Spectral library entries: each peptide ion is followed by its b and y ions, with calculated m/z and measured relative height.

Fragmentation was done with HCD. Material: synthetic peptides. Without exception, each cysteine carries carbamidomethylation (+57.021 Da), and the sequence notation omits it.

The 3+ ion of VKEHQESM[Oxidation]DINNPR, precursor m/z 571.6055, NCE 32
175.119 35 [y1+]
228.171 60 [b2+]
250.632 5 [y4++]
272.172 237 [y2+]
307.174 8 [y5++]
311.669 39 [b5++]
357.213 33 [b3+]
376.190 77 [b6++]
386.215 177 [y3+]
419.706 115 [b7++]
438.206 45 [y7++]
481.722 25 [y8++]
493.224 99 [b8++]
494.272 100 [b4+]
500.258 999 [y4+]
550.737 410 [b9++]
607.280 41 [b10++]
610.272 18 [y10++]
613.342 317 [y5+]
622.331 54 [b5+]
664.301 30 [b11++]
678.802 69 [y11++]
721.322 20 [b12++]
728.369 501 [y6+]
743.323 98 [y12++]
751.373 78 [b6+]
807.370 162 [y13++]
838.405 53 [b7+]
875.404 71 [y7+]
962.436 73 [y8+]
985.441 19 [b8+]
1091.479 34 [y9+]
1100.468 83 [b9+]
1213.552 6 [b10+]
1219.537 32 [y10+]

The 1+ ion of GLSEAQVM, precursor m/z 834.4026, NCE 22
150.058 15 [y1+]
171.113 4 [b2+]
249.127 18 [y2+]
258.145 14 [b3+]
377.185 146 [y3+]
387.187 46 [b4+]
448.222 63 [y4+]
458.225 132 [b5+]
577.265 26 [y5+]
586.283 416 [b6+]
664.297 51 [y6+]
685.352 999 [b7+]

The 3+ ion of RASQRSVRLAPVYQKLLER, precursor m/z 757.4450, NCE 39
158.092 117 [b3++]
175.119 999 [y1+]
228.146 37 [b2+]
300.172 29 [b5++]
304.162 82 [y2+]
315.178 37 [b3+]
417.246 58 [y3+]
443.236 52 [b4+]
471.273 58 [b8++]
530.330 71 [y4+]
563.334 38 [b10++]
573.338 47 [y9++]
599.337 50 [b5+]
658.425 88 [y5+]
742.926 73 [b13++]
743.449 171 [y12++]
785.438 108 [b7+]
806.955 120 [b14++]
949.547 139 [y7+]
1145.668 199 [y9+]
1216.705 102 [y10+]
1329.789 72 [y11+]

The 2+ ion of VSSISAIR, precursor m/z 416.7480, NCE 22
175.119 22 [y1+]
187.108 386 [b2+]
223.640 1 [y4++]
274.140 36 [b3+]
280.182 11 [y5++]
288.203 20 [y2+]
323.698 37 [y6++]
359.240 98 [y3+]
367.214 36 [y7++]
387.224 18 [b4+]
446.272 508 [y4+]
474.256 6 [b5+]
545.293 2 [b6+]
559.356 175 [y5+]
646.388 999 [y6+]
658.377 2 [b7+]
733.420 621 [y7+]

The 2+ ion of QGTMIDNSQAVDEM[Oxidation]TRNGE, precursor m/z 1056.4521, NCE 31
287.135 276 [b3+]
418.175 249 [b4+]
475.226 146 [y4+]
576.274 133 [y5+]
646.286 92 [b6+]
723.309 122 [y6+]
852.352 338 [y7+]
967.379 999 [y8+]
1066.447 530 [y9+]
1137.484 386 [y10+]
1352.575 83 [y12+]
1581.645 240 [y14+]

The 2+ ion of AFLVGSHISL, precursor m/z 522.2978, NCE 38
110.071 138 [immonium H]
132.102 48 [y1+]
219.113 999 [b2+]
219.134 62 [y2+]
332.197 198 [b3+]
356.703 4 [y7++]
469.277 120 [y4+]
556.309 36 [y5+]
575.319 3 [b6+]
613.330 214 [y6+]
712.399 204 [y7+]
825.483 95 [y8+]
972.551 6 [y9+]

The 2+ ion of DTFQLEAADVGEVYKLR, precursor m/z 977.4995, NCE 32
175.119 186 [y1+]
217.082 201 [b2+]
288.203 157 [y2+]
364.150 220 [b3+]
416.298 159 [y3+]
492.209 634 [b4+]
539.798 15 [y9++]
575.317 16 [y10++]
579.361 249 [y4+]
605.293 364 [b5+]
610.835 17 [y11++]
675.357 52 [y12++]
678.430 229 [y5+]
731.899 100 [y13++]
734.336 191 [b6+]
795.928 89 [y14++]
805.373 125 [b7+]
807.472 85 [y6+]
864.494 742 [y7+]
869.462 93 [y15++]
876.410 77 [b8+]
919.986 35 [y16++]
963.562 785 [y8+]
991.437 58 [b9+]
1078.589 699 [y9+]
1090.505 12 [b10+]
1149.626 807 [y10+]
1220.663 999 [y11+]
1276.569 10 [b12+]
1349.706 871 [y12+]
1462.790 413 [y13+]
1590.849 45 [y14+]

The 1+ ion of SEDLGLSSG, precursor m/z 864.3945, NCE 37
163.071 100 [y2+]
217.082 358 [b2+]
250.103 153 [y3+]
332.109 999 [b3+]
502.214 215 [b5+]

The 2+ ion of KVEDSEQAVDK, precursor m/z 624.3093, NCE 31
147.113 224 [y1+]
228.171 150 [b2+]
262.140 481 [y2+]
357.213 66 [b3+]
361.208 147 [y3+]
408.690 18 [b7++]
432.245 149 [y4+]
444.209 16 [b8++]
472.240 108 [b4+]
559.272 18 [b5+]
560.304 95 [y5+]
688.315 71 [b6+]
689.346 59 [y6+]
776.378 261 [y7+]
816.373 88 [b7+]
887.411 221 [b8+]
891.405 287 [y8+]
986.479 197 [b9+]
1020.448 999 [y9+]
1101.506 153 [b10+]
1119.516 573 [y10+]

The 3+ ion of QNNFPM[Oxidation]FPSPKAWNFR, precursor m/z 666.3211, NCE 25
243.109 47 [b2+]
357.152 31 [b3+]
459.751 38 [y7++]
504.220 33 [b4+]
551.793 92 [y9++]
625.327 89 [y10++]
693.347 14 [y5+]
698.845 61 [y11++]
747.372 999 [y12++]
820.906 110 [y13++]
877.927 149 [y14++]
934.949 41 [y15++]
1102.579 36 [y9+]

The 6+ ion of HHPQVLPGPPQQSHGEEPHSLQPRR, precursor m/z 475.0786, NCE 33
175.119 240 [y1+]
250.622 472 [b4++]
275.125 932 [b2+]
300.156 490 [b5++]
330.858 210 [y8+++]
356.698 102 [b6++]
378.727 112 [y6++]
428.273 93 [y3+]
447.257 54 [y7++]
481.580 146 [y12+++]
500.236 617 [b4+]
510.590 44 [y13+++]
560.305 126 [y9++]
599.305 906 [b5+]
624.826 70 [y10++]
628.314 999 [y16+++]
653.337 561 [y11++]
660.665 598 [y17+++]
679.672 276 [y18+++]
712.389 138 [b6+]
721.866 229 [y12++]
756.448 51 [y6+]
765.382 309 [y13++]
829.411 235 [y14++]
893.441 115 [y15++]
941.967 486 [y16++]

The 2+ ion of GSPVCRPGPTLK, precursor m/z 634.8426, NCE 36
145.061 88 [b2+]
147.113 324 [y1+]
242.114 52 [b3+]
260.197 130 [y2+]
341.182 16 [b4+]
458.297 51 [y4+]
464.755 49 [y8++]
514.289 65 [y9++]
515.319 20 [y5+]
562.816 999 [y10++]
606.332 109 [y11++]
612.372 213 [y6+]
657.314 102 [b6+]
768.473 99 [y7+]
811.388 60 [b8+]
928.503 624 [y8+]
1009.488 119 [b10+]
1027.572 328 [y9+]
1122.572 55 [b11+]
1124.625 255 [y10+]

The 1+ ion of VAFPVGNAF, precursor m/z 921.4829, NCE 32
166.086 49 [y1+]
171.113 128 [b2+]
237.123 117 [y2+]
318.181 156 [b3+]
351.166 185 [y3+]
408.188 65 [y4+]
415.234 189 [b4+]
507.256 56 [y5+]
571.324 39 [b6+]
604.309 999 [y6+]
685.367 39 [b7+]
751.377 248 [y7+]
756.404 45 [b8+]